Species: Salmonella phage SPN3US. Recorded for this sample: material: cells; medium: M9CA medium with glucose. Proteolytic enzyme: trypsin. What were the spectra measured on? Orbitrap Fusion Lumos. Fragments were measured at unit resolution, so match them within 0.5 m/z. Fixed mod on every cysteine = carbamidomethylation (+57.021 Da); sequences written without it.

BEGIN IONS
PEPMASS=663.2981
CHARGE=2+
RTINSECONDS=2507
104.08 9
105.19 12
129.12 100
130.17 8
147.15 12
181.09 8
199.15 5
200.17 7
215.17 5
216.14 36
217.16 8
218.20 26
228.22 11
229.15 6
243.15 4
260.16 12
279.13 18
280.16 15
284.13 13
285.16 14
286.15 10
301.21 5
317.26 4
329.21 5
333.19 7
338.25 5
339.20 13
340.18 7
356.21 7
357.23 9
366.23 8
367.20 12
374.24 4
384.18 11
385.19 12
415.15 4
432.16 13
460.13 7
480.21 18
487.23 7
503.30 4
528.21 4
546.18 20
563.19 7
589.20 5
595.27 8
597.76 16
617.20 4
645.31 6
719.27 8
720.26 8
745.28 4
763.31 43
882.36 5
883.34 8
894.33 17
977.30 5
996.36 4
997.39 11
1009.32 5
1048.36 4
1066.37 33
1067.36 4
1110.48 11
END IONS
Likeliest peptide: MKGDMPADFDAK (prob. 99%)
Mods: none; Elemental formula: C56H88N14O19S2; Calculated monoisotopic mass: 1324.5792 Da; Bonds covered: 10 of 11; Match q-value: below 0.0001; Observed mass: 1324.582 Da; Stretches of unproven order: P6-A7
Labelled peaks:
* 129.12 = y1-H2O
* 763.31 = y7
* 1066.37 = y10
* 218.20 = y2
* 546.18 = b5-NH3
* 480.21 = y4
* 894.33 = y8
* 597.76 = y11 2+
* 432.16 = b4
* 260.16 = b2
* 147.15 = y1
* 595.27 = y5
* 333.19 = y3
* 200.17 = y2-H2O
* 563.19 = b5
* 1009.32 = y9
* 1067.36 = y10 M+1
* 243.15 = b2-NH3
* 317.26 = b3
* 415.15 = b4-NH3
* 745.28 = y7-H2O
* 1048.36 = y10-H2O